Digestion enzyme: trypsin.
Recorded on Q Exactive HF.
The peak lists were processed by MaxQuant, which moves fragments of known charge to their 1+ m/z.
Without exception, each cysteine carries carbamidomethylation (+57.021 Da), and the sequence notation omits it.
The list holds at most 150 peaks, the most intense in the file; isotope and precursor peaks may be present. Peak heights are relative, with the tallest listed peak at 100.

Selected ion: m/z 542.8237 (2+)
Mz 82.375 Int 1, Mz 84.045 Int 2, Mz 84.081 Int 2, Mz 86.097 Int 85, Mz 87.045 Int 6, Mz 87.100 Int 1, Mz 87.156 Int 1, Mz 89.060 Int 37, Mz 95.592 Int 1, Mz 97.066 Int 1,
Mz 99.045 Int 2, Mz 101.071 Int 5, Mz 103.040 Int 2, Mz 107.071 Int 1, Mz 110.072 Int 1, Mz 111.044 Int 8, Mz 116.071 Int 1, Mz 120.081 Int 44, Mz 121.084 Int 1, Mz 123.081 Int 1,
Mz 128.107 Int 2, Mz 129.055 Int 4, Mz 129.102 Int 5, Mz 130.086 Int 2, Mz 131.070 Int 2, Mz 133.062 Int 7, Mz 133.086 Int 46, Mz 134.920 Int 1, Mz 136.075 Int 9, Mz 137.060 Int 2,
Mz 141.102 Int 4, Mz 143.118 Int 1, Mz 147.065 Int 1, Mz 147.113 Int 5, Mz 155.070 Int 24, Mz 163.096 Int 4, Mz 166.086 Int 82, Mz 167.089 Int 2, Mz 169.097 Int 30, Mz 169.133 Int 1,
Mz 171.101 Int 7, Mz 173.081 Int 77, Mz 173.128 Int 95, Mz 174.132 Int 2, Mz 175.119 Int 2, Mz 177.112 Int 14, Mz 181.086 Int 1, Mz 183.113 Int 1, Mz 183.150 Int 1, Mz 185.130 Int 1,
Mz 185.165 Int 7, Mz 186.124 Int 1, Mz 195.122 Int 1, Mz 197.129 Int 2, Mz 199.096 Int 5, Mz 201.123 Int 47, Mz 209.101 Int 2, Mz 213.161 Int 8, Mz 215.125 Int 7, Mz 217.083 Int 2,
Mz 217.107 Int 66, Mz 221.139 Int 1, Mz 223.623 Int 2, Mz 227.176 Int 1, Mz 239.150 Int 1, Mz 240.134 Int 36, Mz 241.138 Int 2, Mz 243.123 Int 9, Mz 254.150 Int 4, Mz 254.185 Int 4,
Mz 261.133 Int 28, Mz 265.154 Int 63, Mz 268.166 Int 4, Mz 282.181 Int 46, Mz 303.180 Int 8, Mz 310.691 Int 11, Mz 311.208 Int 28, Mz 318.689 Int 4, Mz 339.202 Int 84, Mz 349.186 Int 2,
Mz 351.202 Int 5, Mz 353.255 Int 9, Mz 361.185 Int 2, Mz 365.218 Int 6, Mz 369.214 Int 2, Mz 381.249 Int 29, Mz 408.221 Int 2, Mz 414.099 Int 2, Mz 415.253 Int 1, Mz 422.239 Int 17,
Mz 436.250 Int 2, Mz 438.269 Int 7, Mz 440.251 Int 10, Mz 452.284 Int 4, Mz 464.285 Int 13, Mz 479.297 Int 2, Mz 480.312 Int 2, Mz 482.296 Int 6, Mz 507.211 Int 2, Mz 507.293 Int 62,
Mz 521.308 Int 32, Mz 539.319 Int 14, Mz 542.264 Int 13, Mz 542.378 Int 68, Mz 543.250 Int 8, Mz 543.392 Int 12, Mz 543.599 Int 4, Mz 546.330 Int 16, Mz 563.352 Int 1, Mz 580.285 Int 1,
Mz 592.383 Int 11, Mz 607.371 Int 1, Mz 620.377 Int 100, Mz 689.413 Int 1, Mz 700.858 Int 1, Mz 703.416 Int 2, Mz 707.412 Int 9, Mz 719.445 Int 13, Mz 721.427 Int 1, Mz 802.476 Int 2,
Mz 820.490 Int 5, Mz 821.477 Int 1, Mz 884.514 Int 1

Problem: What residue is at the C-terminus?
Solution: Phenylalanine, written F.

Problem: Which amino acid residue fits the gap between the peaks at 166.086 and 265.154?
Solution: The interval measures 99.068 and matches valine (V), residue mass 99.068.

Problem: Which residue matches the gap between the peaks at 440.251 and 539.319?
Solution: That is a gap of 99.068, so it matches valine (V) (residue mass 99.068).

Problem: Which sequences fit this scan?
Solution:
1. TVPAAVPAIVF, 0.99

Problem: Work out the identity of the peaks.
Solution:
173.128  a2
86.097  immonium L/I
339.202  VPAA internal
166.086  y1
265.154  y2
507.293  PAAVPA internal
201.123  b2
282.181  PAI internal
120.081  immonium F
240.134  PAA internal
521.308  b6-H2O
381.249  VPAI internal
422.239  b5-H2O
546.330  y5
539.319  b6
440.251  b5
707.412  b8
351.202  b4-H2O
820.490  b9
268.166  VPA internal
174.132  a2 iso1
802.476  b9-H2O
241.138  PAA internal iso1
167.089  y1 iso1
369.214  b4
87.100  immonium L/I iso1
121.084  immonium F iso1
183.113  b2-H2O

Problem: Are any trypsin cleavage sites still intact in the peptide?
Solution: Zero missed sites.